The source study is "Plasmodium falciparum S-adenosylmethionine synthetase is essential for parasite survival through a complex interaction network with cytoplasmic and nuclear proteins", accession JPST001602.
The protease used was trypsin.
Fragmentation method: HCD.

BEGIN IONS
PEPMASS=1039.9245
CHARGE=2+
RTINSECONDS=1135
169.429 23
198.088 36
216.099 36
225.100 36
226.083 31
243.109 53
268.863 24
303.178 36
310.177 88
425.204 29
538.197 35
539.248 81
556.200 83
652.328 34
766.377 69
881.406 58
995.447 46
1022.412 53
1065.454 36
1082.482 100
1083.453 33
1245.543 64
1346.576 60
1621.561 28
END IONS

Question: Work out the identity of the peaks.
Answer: 198.088 (NT-H2O internal), 216.099 (NT internal), 225.100 (b2-H2O), 226.083 (b2-NH3), 243.109 (b2), 310.177 (y2), 425.204 (y3), 539.248 (y4), 556.200 (b5-NH3), 652.328 (y5), 766.377 (y6), 881.406 (y7), 995.447 (y8), 1065.454 (y9-NH3), 1082.482 (y9), 1245.543 (y10), 1346.576 (y11)

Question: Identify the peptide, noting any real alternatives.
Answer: QNTNDC[+57.0215]TYSNDNINDYK, probability 99%

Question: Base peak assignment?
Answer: The signal at m/z 1082.482 corresponds to y9, namely the last 9 residues (SNDNINDYK), charge 1+.

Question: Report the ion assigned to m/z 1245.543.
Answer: The identity of the m/z 1245.543 peak is y10: the last 10 residues (YSNDNINDYK), charge 1+.

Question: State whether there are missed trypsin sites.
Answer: No, none.

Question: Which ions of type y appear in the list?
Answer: y2, y3, y4, y5, y6, y7, y8, y9, y10 and y11.